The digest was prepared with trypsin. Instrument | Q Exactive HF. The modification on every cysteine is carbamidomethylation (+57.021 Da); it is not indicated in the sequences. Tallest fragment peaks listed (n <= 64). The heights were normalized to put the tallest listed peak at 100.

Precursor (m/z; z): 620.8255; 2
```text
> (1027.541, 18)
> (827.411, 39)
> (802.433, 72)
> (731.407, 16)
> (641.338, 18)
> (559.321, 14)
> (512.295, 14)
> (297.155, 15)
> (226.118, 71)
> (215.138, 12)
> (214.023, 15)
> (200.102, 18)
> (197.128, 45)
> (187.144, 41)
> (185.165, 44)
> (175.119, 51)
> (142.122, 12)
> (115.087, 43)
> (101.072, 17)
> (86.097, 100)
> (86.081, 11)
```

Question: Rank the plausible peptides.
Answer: LTAQWEHISR
Probability: 0.99

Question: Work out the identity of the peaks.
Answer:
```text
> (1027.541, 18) ?
> (827.411, 39) y6+
> (802.433, 72) ?
> (731.407, 16) ?
> (641.338, 18) y5+
> (559.321, 14) ?
> (512.295, 14) y4+
> (297.155, 15) ?
> (226.118, 71) ?
> (215.138, 12) b2+
> (214.023, 15) ?
> (200.102, 18) int AQ
> (197.128, 45) b2-H2O+
> (187.144, 41) a2+
> (185.165, 44) ?
> (175.119, 51) y1+
> (142.122, 12) ?
> (115.087, 43) ?
> (101.072, 17) Q immonium
> (86.097, 100) L/I immonium
> (86.081, 11) ?
```

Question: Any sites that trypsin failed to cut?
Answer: The peptide contains none.

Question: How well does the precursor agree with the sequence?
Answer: The theoretical value, m/z 620.8253, yields a relative error of +0.3 ppm.

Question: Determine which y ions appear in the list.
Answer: y1, y4, y5 and y6.